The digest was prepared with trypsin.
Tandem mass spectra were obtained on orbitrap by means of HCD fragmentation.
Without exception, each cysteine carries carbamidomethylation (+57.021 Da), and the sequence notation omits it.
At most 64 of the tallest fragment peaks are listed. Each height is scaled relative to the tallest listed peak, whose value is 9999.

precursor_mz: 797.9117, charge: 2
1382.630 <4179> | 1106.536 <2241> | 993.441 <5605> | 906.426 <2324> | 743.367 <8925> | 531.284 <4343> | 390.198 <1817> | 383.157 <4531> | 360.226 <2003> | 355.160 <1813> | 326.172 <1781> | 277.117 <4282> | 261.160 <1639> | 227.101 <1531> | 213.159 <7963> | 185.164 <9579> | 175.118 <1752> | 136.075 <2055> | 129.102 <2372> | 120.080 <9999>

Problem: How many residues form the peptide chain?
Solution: The peptide is 14 residues long.

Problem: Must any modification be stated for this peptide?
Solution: Yes, this peptide carries deamidation on N9.

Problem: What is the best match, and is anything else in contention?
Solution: VLFELSYPN(deam)EGVAR
Estimated probability: 0.98

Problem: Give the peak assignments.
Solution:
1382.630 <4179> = unknown | 1106.536 <2241> = y10+ | 993.441 <5605> = unknown | 906.426 <2324> = y8+ | 743.367 <8925> = y7+ | 531.284 <4343> = y5+ | 390.198 <1817> = int LFE | 383.157 <4531> = unknown | 360.226 <2003> = b3+ | 355.160 <1813> = unknown | 326.172 <1781> = unknown | 277.117 <4282> = int FE | 261.160 <1639> = int LF | 227.101 <1531> = unknown | 213.159 <7963> = b2+ | 185.164 <9579> = a2+ | 175.118 <1752> = y1+ | 136.075 <2055> = Y immonium | 129.102 <2372> = unknown | 120.080 <9999> = F immonium

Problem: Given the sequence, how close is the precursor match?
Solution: That is an error of +3.1 ppm, since the calculated m/z is 797.9092.

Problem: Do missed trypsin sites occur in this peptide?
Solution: No, none.

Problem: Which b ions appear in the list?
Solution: b2 and b3.

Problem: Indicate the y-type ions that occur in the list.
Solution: y1, y5, y7, y8 and y10.